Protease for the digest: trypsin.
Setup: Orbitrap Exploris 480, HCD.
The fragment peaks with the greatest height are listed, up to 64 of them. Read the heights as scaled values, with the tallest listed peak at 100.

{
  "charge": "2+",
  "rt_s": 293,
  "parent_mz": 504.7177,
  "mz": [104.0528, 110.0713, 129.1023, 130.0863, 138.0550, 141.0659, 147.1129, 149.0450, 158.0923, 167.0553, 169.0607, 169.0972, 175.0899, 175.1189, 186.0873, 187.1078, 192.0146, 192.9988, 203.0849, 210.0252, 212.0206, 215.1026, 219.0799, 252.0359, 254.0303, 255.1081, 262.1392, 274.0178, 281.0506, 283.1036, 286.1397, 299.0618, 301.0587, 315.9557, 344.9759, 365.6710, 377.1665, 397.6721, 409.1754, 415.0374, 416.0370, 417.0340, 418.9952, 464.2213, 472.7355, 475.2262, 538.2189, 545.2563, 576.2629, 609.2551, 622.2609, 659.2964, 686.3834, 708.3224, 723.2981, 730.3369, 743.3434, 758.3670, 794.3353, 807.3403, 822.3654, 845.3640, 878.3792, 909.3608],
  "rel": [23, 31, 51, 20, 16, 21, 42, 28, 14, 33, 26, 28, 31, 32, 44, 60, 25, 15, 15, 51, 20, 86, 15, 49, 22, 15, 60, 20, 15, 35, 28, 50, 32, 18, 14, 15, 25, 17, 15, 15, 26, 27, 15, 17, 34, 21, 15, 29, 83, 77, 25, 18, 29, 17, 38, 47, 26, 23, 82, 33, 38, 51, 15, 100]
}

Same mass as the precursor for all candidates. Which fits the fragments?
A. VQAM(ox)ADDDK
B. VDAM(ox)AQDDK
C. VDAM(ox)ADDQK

Choice B, VDAM(ox)AQDDK. The number of matched b and y ions is 4 for A, 10 for B and 8 for C.

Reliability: 99%
Peaks accounted for:
147.1129 → y1
262.1392 → y2
377.1665 → y3
576.2629 → y5
723.2981 → y6
794.3353 → y7
397.6721 → y7 2+
909.3608 → y8
215.1026 → b2
286.1397 → b3
129.1023 → y1-H2O
130.0863 → y1-NH3
659.2964 → y6-CH4SO
730.3369 → y7-CH4SO
365.6710 → y7-CH4SO 2+
845.3640 → y8-CH4SO
187.1078 → a2
104.0528 → imm(M)
Likely also present: ANGGVAEM(ox)DK, charge 2, m/z 504.23; its peaks: b2 186.0873, y3 409.1754, y4 538.2189, y5 609.2551, y6 708.3224, y8 822.3654